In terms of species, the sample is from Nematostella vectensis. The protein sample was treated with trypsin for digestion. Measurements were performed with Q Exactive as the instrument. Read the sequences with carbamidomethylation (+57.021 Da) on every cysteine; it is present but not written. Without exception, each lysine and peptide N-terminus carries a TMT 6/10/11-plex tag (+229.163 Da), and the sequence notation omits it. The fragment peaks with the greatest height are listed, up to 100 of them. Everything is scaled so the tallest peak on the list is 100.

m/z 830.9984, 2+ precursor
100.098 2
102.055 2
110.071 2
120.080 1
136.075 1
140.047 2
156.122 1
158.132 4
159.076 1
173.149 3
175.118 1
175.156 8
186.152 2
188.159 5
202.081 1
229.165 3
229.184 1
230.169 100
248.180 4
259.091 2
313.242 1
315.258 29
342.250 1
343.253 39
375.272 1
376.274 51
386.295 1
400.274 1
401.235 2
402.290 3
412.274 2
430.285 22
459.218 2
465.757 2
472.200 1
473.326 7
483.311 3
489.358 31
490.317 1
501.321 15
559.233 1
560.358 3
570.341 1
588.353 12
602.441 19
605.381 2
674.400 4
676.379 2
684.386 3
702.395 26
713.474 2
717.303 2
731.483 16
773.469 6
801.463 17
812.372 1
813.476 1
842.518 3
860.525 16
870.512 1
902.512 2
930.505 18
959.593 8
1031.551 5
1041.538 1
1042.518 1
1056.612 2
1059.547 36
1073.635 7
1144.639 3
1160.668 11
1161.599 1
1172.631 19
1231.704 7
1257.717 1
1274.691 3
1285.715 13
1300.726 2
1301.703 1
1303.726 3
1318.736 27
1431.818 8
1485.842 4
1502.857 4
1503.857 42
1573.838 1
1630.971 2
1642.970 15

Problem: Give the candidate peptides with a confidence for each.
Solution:
1) ISASNVEEILK | 0.99

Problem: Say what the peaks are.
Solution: 102.055 is Imm-E; 159.076 is SA internal; 202.081 is SN internal; 230.169 is tag ion; 259.091 is EE internal; 315.258 is a1; 343.253 is b1; 376.274 is y1; 402.290 is a2; 412.274 is b2-H2O; 430.285 is b2; 472.200 is NVEE internal; 473.326 is a3; 483.311 is b3-H2O; 489.358 is y2; 501.321 is b3; 560.358 is a4; 570.341 is b4-H2O; 588.353 is b4; 602.441 is y3; 674.400 is a5; 684.386 is b5-H2O; 702.395 is b5; 713.474 is y4-H2O; 731.483 is y4; 773.469 is a6; 801.463 is b6; 842.518 is y5-H2O; 860.525 is y5; 902.512 is a7; 930.505 is b7; 959.593 is y6; 1031.551 is a8; 1041.538 is b8-H2O; 1042.518 is b8-NH3; 1056.612 is y7-NH3; 1059.547 is b8; 1073.635 is y7; 1144.639 is a9; 1160.668 is y8; 1172.631 is b9; 1231.704 is y9; 1257.717 is a10; 1285.715 is b10; 1300.726 is y10-H2O; 1301.703 is y10-NH3; 1318.736 is y10

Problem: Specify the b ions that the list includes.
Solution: b1, b2, b3, b4, b5, b6, b7, b8, b9 and b10.